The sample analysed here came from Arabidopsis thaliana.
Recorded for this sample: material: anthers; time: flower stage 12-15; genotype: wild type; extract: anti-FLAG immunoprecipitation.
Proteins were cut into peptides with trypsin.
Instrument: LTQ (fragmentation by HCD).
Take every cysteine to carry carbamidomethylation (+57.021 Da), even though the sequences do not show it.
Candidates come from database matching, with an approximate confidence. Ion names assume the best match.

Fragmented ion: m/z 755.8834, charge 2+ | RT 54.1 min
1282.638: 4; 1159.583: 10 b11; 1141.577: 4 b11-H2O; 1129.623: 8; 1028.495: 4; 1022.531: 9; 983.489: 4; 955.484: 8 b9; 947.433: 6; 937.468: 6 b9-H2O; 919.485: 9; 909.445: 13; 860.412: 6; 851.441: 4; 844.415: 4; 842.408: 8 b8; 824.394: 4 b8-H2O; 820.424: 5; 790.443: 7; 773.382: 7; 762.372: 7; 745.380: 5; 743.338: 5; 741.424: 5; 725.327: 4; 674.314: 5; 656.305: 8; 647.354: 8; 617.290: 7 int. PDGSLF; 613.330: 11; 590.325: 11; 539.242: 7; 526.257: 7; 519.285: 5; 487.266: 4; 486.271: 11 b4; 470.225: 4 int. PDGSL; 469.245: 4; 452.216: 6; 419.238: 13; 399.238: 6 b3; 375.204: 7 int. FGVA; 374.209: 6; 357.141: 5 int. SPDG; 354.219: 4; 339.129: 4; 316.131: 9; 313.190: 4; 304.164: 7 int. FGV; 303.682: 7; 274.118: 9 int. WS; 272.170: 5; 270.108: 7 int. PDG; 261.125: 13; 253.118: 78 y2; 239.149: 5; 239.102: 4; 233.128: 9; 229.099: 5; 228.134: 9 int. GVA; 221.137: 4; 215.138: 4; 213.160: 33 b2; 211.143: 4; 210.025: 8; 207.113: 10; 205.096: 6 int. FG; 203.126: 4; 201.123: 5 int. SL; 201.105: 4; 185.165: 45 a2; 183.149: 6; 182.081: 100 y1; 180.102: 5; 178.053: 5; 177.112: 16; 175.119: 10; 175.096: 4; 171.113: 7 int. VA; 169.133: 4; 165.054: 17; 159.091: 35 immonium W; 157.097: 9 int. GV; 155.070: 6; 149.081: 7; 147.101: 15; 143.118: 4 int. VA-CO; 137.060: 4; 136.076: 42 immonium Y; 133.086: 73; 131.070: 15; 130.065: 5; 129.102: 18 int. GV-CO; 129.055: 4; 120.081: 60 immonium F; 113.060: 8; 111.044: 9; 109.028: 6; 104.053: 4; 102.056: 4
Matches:
#1 VIWSPDGSLFGVAY (99%)
Modifications: none | Molecular formula: C73H103N15O20 | Monoisotopic mass: 1509.7504 Da | Intensity explained: 50% | Bonds covered: 8 of 13 | Measured neutral mass: 1509.752 Da | Cleavage: one end was not made by the enzyme | Residues the ladder does not order: V1-I2, P5-S8, F10-G11